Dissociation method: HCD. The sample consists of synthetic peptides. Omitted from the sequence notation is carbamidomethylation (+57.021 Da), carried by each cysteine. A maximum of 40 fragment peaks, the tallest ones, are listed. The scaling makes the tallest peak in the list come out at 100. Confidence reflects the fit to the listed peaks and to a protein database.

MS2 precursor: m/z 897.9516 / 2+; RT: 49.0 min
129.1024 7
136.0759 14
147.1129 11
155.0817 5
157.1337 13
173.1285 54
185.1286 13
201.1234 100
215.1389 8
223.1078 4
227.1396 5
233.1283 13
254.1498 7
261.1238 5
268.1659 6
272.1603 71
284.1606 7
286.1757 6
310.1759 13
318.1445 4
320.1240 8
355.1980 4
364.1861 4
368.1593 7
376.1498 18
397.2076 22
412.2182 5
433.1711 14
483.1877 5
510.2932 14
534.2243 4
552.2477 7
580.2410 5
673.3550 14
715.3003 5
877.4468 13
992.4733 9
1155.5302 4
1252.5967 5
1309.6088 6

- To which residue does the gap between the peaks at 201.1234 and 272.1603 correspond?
  The separation is 71.0369, consistent with alanine (A) at residue mass 71.0371.

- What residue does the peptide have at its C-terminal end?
  K (lysine).

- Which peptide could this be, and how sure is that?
  * SLALTGPYDGFYLSYK (99%)

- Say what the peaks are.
  129.1024: y1-H2O
136.0759: imm(Y)
147.1129: y1
155.0817: int. GP
157.1337: int. LA-CO
173.1285: a2
185.1286: int. LA
201.1234: b2
215.1389: int. LT
233.1283: int. PY-CO
254.1498: b3-H2O
261.1238: int. PY
268.1659: int. ALT-H2O
272.1603: b3
286.1757: int. ALT
310.1759: y2
318.1445: int. GPY
320.1240: int. DGF
364.1861: int. YLS
368.1593: int. GFY
376.1498: int. PYD
397.2076: y3
433.1711: int. GPYD
483.1877: int. YDGF
510.2932: y4
580.2410: int. PYDGF
673.3550: y5
877.4468: y7
992.4733: y8
1155.5302: y9
1252.5967: y10
1309.6088: y11

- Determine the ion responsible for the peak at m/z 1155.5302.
  Peak at m/z 1155.5302, assigned y9: the last 9 residues (YDGFYLSYK), charge 1+.

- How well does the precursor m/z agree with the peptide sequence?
  Taking 897.9511 as the calculated m/z, the error equals +0.6 ppm.

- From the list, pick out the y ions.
  y1, y2, y3, y4, y5, y7, y8, y9, y10 and y11.